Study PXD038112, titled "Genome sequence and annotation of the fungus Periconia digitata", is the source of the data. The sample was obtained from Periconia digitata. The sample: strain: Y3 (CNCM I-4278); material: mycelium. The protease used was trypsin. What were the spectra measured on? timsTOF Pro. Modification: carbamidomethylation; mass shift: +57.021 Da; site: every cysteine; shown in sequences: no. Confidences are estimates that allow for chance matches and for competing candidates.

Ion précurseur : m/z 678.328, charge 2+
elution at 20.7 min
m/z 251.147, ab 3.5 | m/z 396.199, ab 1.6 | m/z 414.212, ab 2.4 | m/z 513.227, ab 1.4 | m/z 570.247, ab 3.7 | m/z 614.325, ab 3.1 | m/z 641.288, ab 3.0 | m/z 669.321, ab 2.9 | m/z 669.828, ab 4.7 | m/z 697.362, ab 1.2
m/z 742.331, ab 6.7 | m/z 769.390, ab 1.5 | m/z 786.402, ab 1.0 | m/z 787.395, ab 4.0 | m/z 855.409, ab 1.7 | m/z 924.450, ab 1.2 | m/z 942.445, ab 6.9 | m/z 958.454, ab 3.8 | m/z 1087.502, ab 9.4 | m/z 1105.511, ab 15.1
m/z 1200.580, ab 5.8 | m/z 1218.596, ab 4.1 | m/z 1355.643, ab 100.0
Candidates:
#1 HLYSLTAGDEIH - high
PTMs: none | Calculated monoisotopic mass: 1354.6517 Da | Intensity explained: 97% | Bond coverage: 11 of 11 | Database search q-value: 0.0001 | Source protein: Guanine nucleotide-binding protein subunit beta-like protein (PDIGIT_LOCUS3301, A0A9W4U5K9) | Location: 226-237
Peak identities: p+ (1355.643); y10+ (1105.511); b10+ (1087.502); y9+ (942.445); y7+ (742.331); b11+ (1200.580); p-NH3++ (669.828); y11+ (1218.596); b9+ (958.454); y5+ (570.247); b2+ (251.147); b5+ (614.325); y6+ (641.288); p-H2O++ (669.321); b3+ (414.212); y8+ (855.409); b3-H2O+ (396.199); y4+ (513.227); b6-H2O+ (697.362); y9-H2O+ (924.450); b7+ (786.402)